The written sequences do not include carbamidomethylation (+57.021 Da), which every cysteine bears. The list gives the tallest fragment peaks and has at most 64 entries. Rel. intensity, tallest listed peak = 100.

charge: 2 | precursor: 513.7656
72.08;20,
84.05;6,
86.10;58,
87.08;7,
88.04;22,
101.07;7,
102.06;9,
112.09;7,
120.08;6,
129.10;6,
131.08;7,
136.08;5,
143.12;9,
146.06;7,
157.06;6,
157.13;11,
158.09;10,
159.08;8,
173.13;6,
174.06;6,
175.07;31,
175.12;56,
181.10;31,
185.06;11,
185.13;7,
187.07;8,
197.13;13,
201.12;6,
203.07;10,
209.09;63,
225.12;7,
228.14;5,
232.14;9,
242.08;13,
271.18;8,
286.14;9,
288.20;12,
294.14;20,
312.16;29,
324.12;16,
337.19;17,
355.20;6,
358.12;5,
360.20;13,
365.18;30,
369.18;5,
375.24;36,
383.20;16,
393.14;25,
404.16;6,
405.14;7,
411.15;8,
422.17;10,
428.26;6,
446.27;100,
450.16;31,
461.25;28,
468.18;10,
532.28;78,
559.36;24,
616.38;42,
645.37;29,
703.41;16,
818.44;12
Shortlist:
  [Gln->pyro-Glu]-QPDSGIASIR | 99%
Modified residues: cyclisation to pyroglutamate on the N-terminus
Explained intensity: 61%
Cleavages seen: 8 of 9
Protein: Dolichyl-diphosphooligosaccharide--protein glycosyltransferase subunit 1 (RPN1, A0ABI7X044)
Measured neutral mass: 1025.517 Da
Fragment matches:
84.05 → a1
86.10 → immonium L/I
88.04 → immonium D
101.07 → immonium Q
112.09 → immonium R-NH3
131.08 → int(AS-CO)
157.13 → int(IA-CO)
158.09 → y1-NH3
159.08 → int(AS)
173.13 → int(SI-CO)
175.07 → int(DS-CO)
175.12 → y1
181.10 → a2
185.06 → int(DS-H2O)
185.13 → int(IA)
201.12 → int(SI)
203.07 → int(DS)
209.09 → b2
271.18 → y2-NH3
288.20 → y2
324.12 → b3
375.24 → y3
393.14 → b4-H2O
411.15 → b4
428.26 → y4-H2O
446.27 → y4
450.16 → b5-H2O
468.18 → b5
559.36 → y5
616.38 → y6
703.41 → y7
818.44 → y8

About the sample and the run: This one is from Felis catus. Recorded for this sample: material: brain tissue; health: healthy. Proteolytic enzyme: trypsin. Tandem mass spectra were obtained on Q Exactive HF by means of HCD fragmentation.